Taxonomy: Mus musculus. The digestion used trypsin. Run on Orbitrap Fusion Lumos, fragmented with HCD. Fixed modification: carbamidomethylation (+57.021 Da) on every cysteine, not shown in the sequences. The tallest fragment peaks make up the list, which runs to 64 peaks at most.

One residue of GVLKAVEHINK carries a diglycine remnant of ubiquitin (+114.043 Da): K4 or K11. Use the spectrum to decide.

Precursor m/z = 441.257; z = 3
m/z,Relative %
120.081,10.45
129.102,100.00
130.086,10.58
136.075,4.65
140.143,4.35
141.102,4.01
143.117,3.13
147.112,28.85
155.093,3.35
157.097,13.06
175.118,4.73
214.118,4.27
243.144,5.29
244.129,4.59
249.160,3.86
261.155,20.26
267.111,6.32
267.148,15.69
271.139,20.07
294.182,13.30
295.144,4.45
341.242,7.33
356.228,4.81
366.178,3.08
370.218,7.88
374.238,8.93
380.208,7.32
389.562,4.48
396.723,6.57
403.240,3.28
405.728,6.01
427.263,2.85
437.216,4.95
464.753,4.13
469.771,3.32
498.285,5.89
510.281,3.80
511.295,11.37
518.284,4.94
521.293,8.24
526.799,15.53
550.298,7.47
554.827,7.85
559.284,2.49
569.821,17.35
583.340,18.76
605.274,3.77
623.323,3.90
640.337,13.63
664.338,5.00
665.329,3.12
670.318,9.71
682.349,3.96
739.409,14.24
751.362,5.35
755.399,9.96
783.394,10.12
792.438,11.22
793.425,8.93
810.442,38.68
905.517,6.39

GVLK(gg)AVEHINK, with K4 as the site. K4 accounts for y1 at 147.112, y6 at 739.409 and y7 at 810.442, which K11 cannot do.

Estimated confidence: 0.99
Fragment matches: 129.102 -> a2, 130.086 -> y1-NH3, 147.112 -> y1, 157.097 -> b2, 243.144 -> y2-H2O, 244.129 -> y2-NH3, 261.155 -> y2, 356.228 -> y3-H2O, 366.178 -> int(VEH), 374.238 -> y3, 396.723 -> y7-H2O^2+, 405.728 -> y7^2+, 427.263 -> int(LK(gg)A), 437.216 -> int(AVEH), 511.295 -> y4, 518.284 -> y8-NH3^2+, 526.799 -> y8^2+, 583.340 -> y9^2+, 623.323 -> y5-NH3, 640.337 -> y5, 739.409 -> y6, 792.438 -> y7-H2O, 793.425 -> y7-NH3, 810.442 -> y7